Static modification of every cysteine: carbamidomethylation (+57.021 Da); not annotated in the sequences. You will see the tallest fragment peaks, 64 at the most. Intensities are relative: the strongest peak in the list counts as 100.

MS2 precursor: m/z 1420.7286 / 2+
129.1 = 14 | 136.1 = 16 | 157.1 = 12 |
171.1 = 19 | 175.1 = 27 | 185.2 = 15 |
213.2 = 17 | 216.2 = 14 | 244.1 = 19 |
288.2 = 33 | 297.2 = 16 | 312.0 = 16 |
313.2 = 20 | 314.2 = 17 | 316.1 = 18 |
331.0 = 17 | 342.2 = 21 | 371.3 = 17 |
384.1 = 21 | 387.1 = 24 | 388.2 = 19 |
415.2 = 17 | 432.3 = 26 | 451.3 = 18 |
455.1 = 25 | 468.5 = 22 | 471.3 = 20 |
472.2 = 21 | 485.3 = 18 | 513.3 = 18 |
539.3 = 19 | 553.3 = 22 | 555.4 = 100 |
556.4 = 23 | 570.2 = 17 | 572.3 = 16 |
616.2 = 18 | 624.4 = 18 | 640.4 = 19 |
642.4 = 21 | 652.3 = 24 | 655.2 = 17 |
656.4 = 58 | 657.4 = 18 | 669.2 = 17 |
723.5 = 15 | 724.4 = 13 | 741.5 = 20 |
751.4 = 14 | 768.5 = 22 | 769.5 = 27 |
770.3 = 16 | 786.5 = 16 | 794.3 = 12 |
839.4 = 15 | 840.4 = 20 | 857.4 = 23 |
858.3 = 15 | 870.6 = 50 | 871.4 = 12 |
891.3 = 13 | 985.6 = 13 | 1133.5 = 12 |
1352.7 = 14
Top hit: ALADTNTVAVSM(ox)IGQGYFDTLTPAVLR (99%)
Chemical formula: C125H202N32O41S | Calculated monoisotopic mass: 2839.4426 Da | Precursor mass error: +0.0 ppm | Matched intensity: 44% | Protein's organism: Mycolicibacterium smegmatis | Neutral mass: 2839.443 Da | Order not shown by the fragments: A1-L2, A3-D4, N6-V8, V10-Q15, G16-F18, P23-V25
Annotation: [(175.1, "y1 +R"), (288.2, "y2 +L"), (555.4, "y5 +PAV"), (656.4, "y6 +T"), (769.5, "y7 +L"), (870.6, "y8 +T"), (985.6, "y9 +D"), (1352.7, "y12 +GYF"), (185.2, "b2 +AL"), (371.3, "b4 +AD"), (472.2, "b5 +T"), (786.5, "b8 +NTV"), (857.4, "b9 +A"), (669.2, "b7-H2O"), (768.5, "b8-H2O"), (839.4, "b9-H2O"), (840.4, "b9-NH3"), (157.1, "a2 or y1-H2O"), (136.1, "Y immonium"), (556.4, "y5 isotope"), (657.4, "y6 isotope"), (858.3, "b9 isotope"), (871.4, "y8 isotope")]

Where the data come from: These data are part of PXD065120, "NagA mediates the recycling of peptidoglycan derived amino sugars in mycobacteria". In terms of species, the sample is from Mycolicibacterium smegmatis. Sample conditions: material: whole cells; medium: Middlebrook 7H9; time: mid-exponential phase (OD600 0.8); genotype: wild type. Digestion: trypsin. Acquisition instrument: Orbitrap Fusion. Fragments were measured at unit resolution, so match them within 0.5 m/z.